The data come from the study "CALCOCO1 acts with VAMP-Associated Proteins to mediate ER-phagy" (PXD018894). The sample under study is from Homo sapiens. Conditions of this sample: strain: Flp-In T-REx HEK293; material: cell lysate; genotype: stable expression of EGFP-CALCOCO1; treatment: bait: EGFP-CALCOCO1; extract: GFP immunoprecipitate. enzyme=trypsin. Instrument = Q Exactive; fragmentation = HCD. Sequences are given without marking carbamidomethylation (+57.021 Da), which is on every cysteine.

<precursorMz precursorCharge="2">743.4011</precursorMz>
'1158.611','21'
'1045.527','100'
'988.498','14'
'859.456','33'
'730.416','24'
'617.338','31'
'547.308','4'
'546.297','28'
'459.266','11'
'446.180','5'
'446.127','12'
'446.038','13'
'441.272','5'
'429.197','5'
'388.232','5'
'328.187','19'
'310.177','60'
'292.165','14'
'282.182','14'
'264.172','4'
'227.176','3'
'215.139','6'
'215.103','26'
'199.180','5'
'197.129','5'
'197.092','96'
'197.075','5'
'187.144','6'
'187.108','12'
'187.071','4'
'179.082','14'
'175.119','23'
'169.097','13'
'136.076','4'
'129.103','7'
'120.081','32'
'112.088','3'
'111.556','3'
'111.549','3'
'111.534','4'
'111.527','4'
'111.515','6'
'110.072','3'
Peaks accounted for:
immonium R-NH3	112.09
y1	175.12
int GE	187.07
a2	187.11
int TL-CO	187.14
b2-H2O	197.09
int TL-H2O	197.13
int LL-CO	199.18
b2	215.10
int TL	215.14
int LL	227.18
b3-H2O	310.18
b3	328.19
y4	388.23
int LGEE	429.20
b4	441.27
y5	459.27
y6	546.30
y7	617.34
y8	730.42
y9	859.46
y10	988.50
y11	1045.53
y12	1158.61
Putative IDs:
* (ac)-ATLLGEELASAAAAR [0.85]
Elemental formula: C63H108N18O23 | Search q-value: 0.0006 | Source protein: Calcium-binding and coiled-coil domain-containing protein 1 (CALCOCO1, Q9P1Z2) | Taxon: Homo sapiens | Measured neutral mass: 1484.788 Da